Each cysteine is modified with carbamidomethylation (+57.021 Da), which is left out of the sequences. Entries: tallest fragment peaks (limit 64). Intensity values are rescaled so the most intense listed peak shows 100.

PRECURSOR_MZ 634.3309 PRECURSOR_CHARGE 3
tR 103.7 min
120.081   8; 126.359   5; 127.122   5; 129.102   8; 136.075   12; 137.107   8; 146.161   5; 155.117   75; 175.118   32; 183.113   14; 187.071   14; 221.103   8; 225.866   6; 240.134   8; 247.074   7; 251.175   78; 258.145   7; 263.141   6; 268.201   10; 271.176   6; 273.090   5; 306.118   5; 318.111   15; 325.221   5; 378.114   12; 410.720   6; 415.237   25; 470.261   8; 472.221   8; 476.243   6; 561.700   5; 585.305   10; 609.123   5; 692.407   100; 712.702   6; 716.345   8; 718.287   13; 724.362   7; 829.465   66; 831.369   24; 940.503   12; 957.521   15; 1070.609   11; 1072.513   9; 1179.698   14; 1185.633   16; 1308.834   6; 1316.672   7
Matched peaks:
175.118: y1
692.407: y6
829.465: y7
415.237: y7^2
957.521: y8
1070.609: y9
1185.633: y10
1316.672: y11
724.362: y12^2
268.201: b2
325.221: b3
585.305: b5
716.345: b6
831.369: b7
1072.513: b9
271.176: y2-17
940.503: y8-17
470.261: y8-18^2
251.175: b2-17
187.071: GE internal
240.134: GSL-18 internal
247.074: MD internal
258.145: GSL internal
318.111: GEM internal
378.114: MMD internal
120.081: imm(F)
Candidates, best first:
1) (+26)-LKGEMMDLQHGSLFLR - probable, 85%
Modified residues: an acetaldehyde adduct on the N-terminus | Monoisotopic mass: 1899.9699 Da | Mass error: +0.5 ppm | Bond coverage: 10 of 15 | From protein: L-lactate dehydrogenase A chain (LDHA, P00338) | Protein's organism: Homo sapiens

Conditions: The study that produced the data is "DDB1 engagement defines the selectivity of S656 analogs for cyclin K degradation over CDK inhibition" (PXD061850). Sample organism: Homo sapiens. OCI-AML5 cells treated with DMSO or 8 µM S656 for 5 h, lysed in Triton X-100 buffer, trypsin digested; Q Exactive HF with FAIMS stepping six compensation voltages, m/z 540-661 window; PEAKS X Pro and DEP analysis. Sample conditions: strain: OCI-AML5; material: cells. Proteins were cut into peptides with trypsin. Instrument used: Q Exactive HF. Fragmentation used: HCD.